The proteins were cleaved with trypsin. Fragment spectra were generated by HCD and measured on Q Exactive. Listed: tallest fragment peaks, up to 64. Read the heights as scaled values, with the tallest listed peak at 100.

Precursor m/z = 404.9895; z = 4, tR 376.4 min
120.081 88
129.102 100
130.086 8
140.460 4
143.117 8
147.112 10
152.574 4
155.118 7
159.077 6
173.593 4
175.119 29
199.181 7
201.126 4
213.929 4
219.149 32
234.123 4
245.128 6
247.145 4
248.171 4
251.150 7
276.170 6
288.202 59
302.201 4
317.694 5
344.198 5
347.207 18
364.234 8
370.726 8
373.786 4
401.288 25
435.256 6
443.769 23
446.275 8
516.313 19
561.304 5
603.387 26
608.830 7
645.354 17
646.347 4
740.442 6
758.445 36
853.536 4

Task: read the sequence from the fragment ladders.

The precursor at m/z 404.9895 with charge 4+ has a neutral mass of 1615.929 Da.

Reading from the C-terminal end, the y series starts at water plus a proton (19.018):
y1 175.119: +156.101 = R
y2 288.202: +113.083 = L/I
y3 401.288: +113.086 = L/I
y4 516.313: +115.025 = D
y5 645.354: +129.041 = E
y6 758.445: +113.091 = L/I
Subtract the last y ion from the whole peptide (MH+): 858.49 = residues not identified by this step

We read the b series from the N-terminus, starting from a proton (1.007):
b2 276.170: +275.163 = possibly F + K (order not shown)
b3 347.207: +71.037 = A
b4 446.275: +99.068 = V
b5 561.304: +115.029 = D

Given the precursor mass, the b ion at 561.304 and the y ion at 758.445 break bonds that are 298.19 apart: residues not identified by this step

Together the steps give [275.163]AVD[298.19]LEDLLR, with each open stretch written as its mass. Any L could be I.

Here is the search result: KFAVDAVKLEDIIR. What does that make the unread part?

KF accounts for the 275.163 gap (calc. 275.163).
AVK accounts for the 298.19 gap (calc. 298.200).
The peptide's calculated mass is 1615.930 Da.

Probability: 0.99
Assignments: y1 +R at 175.12, y2 +I at 288.20, y3 +I at 401.29, y4 +D at 516.31, y5 +E at 645.35, y6 +L at 758.45, y7++ +K at 443.77, b2 +KF at 276.17, b3 +A at 347.21, b4 +V at 446.28, b5 +D at 561.30, b11++ at 608.83, y7-NH3++ at 435.26, a2 at 248.17, immonium F at 120.08